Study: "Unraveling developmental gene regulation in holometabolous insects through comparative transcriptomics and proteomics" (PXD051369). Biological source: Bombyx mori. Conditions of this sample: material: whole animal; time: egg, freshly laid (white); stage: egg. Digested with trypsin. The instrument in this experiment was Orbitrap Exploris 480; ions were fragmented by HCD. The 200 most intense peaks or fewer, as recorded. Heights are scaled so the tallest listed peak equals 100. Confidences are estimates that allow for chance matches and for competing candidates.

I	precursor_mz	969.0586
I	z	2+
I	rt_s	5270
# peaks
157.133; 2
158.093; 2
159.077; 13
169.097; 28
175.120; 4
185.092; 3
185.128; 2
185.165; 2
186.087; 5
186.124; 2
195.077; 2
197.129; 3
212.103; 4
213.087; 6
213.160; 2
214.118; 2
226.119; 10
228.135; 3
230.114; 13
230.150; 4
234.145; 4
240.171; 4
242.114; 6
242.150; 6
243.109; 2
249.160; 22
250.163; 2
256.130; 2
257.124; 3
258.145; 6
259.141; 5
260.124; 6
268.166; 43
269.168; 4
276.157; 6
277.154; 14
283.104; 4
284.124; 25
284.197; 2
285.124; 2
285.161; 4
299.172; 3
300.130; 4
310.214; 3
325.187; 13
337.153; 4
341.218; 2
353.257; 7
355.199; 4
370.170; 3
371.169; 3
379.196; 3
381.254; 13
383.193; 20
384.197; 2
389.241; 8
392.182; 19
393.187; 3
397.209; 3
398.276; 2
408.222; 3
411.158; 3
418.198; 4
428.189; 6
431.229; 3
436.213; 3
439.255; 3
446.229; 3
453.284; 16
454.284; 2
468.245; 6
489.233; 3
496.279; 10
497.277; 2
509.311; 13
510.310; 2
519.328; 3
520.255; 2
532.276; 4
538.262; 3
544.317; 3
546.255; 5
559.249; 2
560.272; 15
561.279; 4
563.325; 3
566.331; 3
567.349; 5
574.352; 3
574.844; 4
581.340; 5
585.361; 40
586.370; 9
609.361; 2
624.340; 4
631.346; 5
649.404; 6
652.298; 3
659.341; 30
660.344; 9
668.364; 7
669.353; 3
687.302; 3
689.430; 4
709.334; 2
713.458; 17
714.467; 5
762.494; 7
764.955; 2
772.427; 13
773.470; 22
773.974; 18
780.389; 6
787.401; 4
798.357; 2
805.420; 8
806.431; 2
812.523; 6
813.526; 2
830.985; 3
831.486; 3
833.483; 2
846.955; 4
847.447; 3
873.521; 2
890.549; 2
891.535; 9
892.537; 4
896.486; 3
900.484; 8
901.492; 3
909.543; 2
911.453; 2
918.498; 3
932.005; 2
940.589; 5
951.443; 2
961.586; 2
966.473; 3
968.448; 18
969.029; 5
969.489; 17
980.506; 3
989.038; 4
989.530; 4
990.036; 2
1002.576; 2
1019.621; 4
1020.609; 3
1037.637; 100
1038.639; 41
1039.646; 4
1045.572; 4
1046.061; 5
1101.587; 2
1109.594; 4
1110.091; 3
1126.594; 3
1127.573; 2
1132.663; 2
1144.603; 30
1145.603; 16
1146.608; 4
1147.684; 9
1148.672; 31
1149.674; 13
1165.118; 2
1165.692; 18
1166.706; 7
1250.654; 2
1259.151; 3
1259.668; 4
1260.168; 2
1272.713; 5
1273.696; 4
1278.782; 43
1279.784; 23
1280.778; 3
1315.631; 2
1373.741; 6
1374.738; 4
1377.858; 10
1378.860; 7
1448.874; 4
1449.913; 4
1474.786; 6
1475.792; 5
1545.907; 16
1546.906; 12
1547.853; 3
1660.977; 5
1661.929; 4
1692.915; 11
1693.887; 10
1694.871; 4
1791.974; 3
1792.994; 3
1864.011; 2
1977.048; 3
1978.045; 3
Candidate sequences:
#1 YLDPAVIQPQVKPVLEK (near certain, 99%)
Modifications: none; Formula: C91H149N21O25; Bond coverage: 13 of 16; Measured neutral mass: 1936.103 Da; Residues the ladder does not order: Y1-L2, P13-V14, E16-K17
Ions assigned: {"169.10": "internal PA", "185.09": "internal DP-CO", "185.17": "internal VI-CO", "197.13": "internal PV", "213.09": "internal DP", "213.16": "internal VI", "226.12": "internal QP", "228.14": "internal QV", "242.15": "internal IQ", "249.16": "a2", "250.16": "a2 13C", "258.15": "y2-H2O", "259.14": "b2-H2O", "268.17": "internal PAV", "269.17": "internal PAV 13C", "276.16": "y2", "277.15": "b2", "284.12": "internal DPA", "284.20": "internal AVI", "310.21": "internal PVL", "325.19": "internal PQV", "341.22": "internal VIQ", "383.19": "internal DPAV", "384.20": "internal DPAV 13C", "389.24": "y3", "392.18": "b3", "393.19": "b3 13C", "397.21": "internal LDPA", "439.26": "internal PVLE", "453.28": "internal PQVK", "454.28": "internal PQVK 13C", "489.23": "b4", "509.31": "internal PAVIQ", "510.31": "internal PAVIQ 13C", "519.33": "y9^2+", "532.28": "a5", "560.27": "b5", "561.28": "b5 13C", "567.35": "y5-H2O", "574.35": "y10-H2O^2+", "574.84": "y10-NH3^2+", "585.36": "y5", "586.37": "y5 13C", "631.35": "a6", "649.40": "internal PQVKPV", "659.34": "b6", "660.34": "b6 13C", "668.36": "b12-NH3^2+", "689.43": "y12^2+", "713.46": "y6", "714.47": "y6 13C", "764.96": "y14-NH3^2+", "772.43": "b7", "773.47": "y14^2+", "773.97": "y14^2+ 13C", "812.52": "y7", "813.53": "y7 13C", "830.99": "y15^2+", "831.49": "y15^2+ 13C", "900.48": "b8", "901.49": "b8 13C", "940.59": "y8", "980.51": "b9-NH3", "1019.62": "y9-H2O", "1020.61": "y9-NH3", "1037.64": "y9", "1038.64": "y9 13C", "1039.65": "y9 13C2", "1147.68": "y10-H2O", "1148.67": "y10-NH3", "1149.67": "y10-NH3 13C", "1165.69": "y10", "1166.71": "y10 13C", "1278.78": "y11", "1279.78": "y11 13C", "1280.78": "y11 13C2", "1377.86": "y12", "1378.86": "y12 13C", "1448.87": "y13", "1660.98": "y15"}
Apparently also in the isolation window: SATQGNQQINAVFATTKPEIHSLSFSK, charge 3, m/z 968.83; its peaks: b2 159.08, y2 234.15, b3 260.12, y4 468.25, b6 559.25, b7 687.30, y7 805.42, y10 1144.60, y12 1373.74, y13 1474.79, y16 1791.97, y18 1977.05